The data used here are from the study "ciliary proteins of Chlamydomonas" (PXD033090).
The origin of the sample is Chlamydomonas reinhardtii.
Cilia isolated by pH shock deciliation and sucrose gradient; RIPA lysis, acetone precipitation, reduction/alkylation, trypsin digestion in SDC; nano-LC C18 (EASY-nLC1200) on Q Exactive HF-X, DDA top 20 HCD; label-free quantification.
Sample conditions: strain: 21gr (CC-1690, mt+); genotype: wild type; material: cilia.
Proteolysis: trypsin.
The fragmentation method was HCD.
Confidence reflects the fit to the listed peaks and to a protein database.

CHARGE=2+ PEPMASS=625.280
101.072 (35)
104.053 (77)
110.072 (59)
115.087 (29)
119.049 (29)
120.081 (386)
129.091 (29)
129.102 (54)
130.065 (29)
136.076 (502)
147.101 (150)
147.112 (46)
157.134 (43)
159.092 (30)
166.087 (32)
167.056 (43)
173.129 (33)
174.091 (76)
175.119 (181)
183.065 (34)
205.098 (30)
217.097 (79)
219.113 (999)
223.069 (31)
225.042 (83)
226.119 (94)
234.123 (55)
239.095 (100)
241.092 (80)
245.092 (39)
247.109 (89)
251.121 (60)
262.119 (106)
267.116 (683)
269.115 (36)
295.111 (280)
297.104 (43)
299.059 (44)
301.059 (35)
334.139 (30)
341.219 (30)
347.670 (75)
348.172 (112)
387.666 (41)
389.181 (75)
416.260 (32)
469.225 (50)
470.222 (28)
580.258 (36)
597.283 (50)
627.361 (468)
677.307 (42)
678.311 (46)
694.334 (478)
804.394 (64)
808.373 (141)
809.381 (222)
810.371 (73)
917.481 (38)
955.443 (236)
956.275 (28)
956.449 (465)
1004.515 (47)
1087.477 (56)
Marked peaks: 175.119 y1 | 469.225 y3 | 597.283 y4 | 694.334 y5 | 347.670 y5++ | 808.373 y6 | 955.443 y7 | 295.111 b2 | 580.258 y4-NH3 | 677.307 y5-NH3 | 267.116 a2 | 226.119 internal PQ | 234.123 internal FN-CO | 262.119 internal FN | 389.181 internal PQY | 101.072 immonium Q | 104.053 immonium M | 120.081 immonium F | 136.076 immonium Y
Leading candidate: YMFNPQYMR
Estimated probability: 0.99
Other possibilities: none
Modified residues: none
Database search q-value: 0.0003
Order taken from the database: Y1-M2, Y7-M8